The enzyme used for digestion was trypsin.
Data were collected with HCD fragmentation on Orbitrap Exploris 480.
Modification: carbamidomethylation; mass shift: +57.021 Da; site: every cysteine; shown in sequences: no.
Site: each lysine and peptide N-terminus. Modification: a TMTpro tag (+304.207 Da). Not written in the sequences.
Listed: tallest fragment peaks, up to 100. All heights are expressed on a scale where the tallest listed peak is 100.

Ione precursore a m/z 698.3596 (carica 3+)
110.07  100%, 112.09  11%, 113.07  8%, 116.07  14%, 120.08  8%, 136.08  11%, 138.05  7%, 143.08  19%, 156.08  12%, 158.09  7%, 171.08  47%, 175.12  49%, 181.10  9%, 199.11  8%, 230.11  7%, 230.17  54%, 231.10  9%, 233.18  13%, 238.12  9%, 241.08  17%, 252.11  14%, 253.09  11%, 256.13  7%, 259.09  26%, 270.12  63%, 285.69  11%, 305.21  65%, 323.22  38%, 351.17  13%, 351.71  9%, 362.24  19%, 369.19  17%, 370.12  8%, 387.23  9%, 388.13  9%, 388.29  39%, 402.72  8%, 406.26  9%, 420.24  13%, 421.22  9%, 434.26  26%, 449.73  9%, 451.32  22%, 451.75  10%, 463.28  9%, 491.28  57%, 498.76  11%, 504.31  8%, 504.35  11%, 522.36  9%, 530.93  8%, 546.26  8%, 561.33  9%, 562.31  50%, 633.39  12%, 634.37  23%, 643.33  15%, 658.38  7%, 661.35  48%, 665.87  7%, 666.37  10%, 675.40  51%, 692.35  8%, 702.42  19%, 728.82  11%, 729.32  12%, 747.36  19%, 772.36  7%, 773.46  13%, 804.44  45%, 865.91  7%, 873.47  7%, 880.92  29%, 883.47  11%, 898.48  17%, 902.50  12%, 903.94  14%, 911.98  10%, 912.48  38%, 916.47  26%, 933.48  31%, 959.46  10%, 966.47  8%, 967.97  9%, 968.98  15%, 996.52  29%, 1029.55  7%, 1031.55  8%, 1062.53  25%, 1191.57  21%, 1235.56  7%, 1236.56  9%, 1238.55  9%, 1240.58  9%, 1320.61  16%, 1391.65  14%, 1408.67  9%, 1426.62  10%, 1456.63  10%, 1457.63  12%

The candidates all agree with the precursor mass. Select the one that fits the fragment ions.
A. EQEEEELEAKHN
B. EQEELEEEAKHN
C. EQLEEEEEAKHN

(C)

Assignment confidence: 0.99
Peak labels: 110.07 (Imm-H), 252.11 (y2-H2O), 253.09 (y2-NH3), 270.12 (y2), 305.21 (cleaved tag), 351.71 (y3²⁺), 370.12 (internal EEE-H2O), 387.23 (y4²⁺), 388.13 (internal EEE), 406.26 (a1), 434.26 (b1), 451.75 (y5²⁺), 562.31 (b2), 633.39 (internal EAK), 675.40 (b3), 692.35 (p-H2O³⁺), 702.42 (y3), 773.46 (y4), 804.44 (b4), 902.50 (y5), 912.48 (b10²⁺), 933.48 (b5), 1031.55 (y6), 1062.53 (b6), 1191.57 (b7), 1320.61 (b8), 1391.65 (b9)